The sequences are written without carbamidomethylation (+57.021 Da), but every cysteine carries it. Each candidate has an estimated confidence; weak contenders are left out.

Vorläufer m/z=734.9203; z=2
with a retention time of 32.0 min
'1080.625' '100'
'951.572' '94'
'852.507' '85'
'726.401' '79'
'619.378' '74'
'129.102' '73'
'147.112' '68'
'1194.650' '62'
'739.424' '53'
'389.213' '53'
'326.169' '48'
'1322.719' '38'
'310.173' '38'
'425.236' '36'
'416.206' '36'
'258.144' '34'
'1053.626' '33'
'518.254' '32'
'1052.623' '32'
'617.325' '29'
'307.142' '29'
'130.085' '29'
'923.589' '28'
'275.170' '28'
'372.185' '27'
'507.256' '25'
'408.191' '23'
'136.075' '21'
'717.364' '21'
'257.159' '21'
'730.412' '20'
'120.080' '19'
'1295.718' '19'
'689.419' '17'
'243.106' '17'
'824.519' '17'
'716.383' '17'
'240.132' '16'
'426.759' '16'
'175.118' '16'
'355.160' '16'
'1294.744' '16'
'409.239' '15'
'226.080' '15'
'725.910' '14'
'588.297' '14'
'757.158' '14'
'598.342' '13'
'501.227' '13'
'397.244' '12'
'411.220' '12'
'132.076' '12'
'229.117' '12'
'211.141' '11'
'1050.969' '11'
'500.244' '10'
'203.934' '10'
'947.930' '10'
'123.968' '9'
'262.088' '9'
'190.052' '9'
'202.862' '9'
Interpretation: VCRPLLIVENQK
How sure: high, 99%
Modified residues: only the fixed ones
Calculated monoisotopic mass: 1467.8232 Da
Precursor error: +2.0 ppm
Share of listed intensity explained: 63%
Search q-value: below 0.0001
Species: Caenorhabditis elegans
Measured neutral mass: 1467.826 Da
Order not fixed by the main ion series: V1-R3, P4-L6
Ions assigned: {"147.112": "y1", "275.170": "y2", "389.213": "y3", "518.254": "y4", "617.325": "y5", "730.412": "y6", "1053.626": "y9", "416.206": "b3", "739.424": "b6", "852.507": "b7", "426.759": "b7^2", "951.572": "b8", "1080.625": "b9", "1194.650": "b10", "1322.719": "b11", "129.102": "y1-18", "130.085": "y1-17", "257.159": "y2-18", "258.144": "y2-17", "372.185": "y3-17", "500.244": "y4-18", "501.227": "y4-17", "824.519": "a7", "1052.623": "a9", "725.910": "precursor-18^2", "726.401": "precursor-17^2", "211.141": "internal PL", "229.117": "internal VE", "243.106": "internal NQ"}

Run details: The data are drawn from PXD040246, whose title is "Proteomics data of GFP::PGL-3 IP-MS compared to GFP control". Organism(s): Caenorhabditis elegans. Recorded for this sample: material: embryos; treatment: heat stress (26 °C); extract: GFP-Trap immunoprecipitation. The protein sample was treated with trypsin for digestion. The peptide ions were fragmented by HCD; the mass spectrometer was Orbitrap Exploris 480.